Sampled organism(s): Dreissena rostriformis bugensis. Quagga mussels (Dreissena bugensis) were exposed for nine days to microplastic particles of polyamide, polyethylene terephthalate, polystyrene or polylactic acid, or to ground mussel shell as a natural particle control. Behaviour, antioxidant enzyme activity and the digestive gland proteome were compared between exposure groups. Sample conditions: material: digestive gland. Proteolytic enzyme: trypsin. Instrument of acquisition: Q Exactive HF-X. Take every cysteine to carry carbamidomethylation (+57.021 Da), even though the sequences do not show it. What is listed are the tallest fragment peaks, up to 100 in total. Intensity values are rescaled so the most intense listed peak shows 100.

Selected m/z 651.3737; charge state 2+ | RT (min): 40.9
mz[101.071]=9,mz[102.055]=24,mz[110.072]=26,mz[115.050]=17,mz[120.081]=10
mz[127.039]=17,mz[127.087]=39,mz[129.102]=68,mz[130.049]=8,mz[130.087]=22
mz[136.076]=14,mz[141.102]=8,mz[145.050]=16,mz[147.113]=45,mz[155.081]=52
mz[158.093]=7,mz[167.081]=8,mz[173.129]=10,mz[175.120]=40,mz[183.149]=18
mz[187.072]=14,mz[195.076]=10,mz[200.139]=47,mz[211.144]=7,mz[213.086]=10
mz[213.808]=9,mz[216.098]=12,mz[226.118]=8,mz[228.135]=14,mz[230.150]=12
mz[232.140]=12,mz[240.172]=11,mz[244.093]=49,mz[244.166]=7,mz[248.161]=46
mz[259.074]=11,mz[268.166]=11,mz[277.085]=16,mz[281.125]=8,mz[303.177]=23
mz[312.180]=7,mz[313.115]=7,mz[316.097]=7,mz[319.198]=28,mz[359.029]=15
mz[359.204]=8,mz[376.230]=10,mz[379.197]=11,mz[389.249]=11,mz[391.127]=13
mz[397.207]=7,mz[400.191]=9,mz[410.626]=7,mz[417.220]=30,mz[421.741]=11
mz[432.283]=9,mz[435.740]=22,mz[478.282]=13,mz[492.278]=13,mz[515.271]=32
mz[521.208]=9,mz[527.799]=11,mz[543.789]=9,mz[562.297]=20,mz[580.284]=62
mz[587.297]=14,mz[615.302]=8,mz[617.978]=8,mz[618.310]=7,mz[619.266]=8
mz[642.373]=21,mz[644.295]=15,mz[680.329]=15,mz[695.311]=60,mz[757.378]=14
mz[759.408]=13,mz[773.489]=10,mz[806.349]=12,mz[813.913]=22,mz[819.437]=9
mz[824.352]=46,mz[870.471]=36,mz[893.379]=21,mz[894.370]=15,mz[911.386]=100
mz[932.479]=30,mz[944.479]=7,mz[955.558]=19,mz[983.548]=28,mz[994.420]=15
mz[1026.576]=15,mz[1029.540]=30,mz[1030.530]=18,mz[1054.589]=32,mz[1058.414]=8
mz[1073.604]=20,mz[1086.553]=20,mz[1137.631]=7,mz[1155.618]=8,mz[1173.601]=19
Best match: KERDDIILATK
Estimated confidence: 99%
Share of listed intensity explained: 26%
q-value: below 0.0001
Measured neutral mass: 1300.733 Da
Order not fixed by the main ion series: K1-D4
Fragment matches: 102.055 (E immonium), 129.102 (y1-H2O), 130.087 (y1-NH3), 147.113 (y1), 230.150 (a2), 248.161 (y2), 319.198 (y3), 379.197 (b6²⁺), 432.283 (y4), 435.740 (b7²⁺), 492.278 (b8²⁺), 527.799 (b9²⁺), 642.373 (precursor-H2O²⁺), 644.295 (b5), 757.378 (b6), 773.489 (y7), 870.471 (b7), 955.558 (a8), 983.548 (b8), 1054.589 (b9), 1137.631 (b10-H2O)
Likely also present: GGEM(+15.99)SEDYNGAR/2 at m/z 651.26, with 115.050 (b2), 175.120 (y1), 244.093 (b3), 303.177 (y3), 391.127 (b4), 417.220 (y4), 580.284 (y5), 695.311 (y6), 824.352 (y7), 911.386 (y8)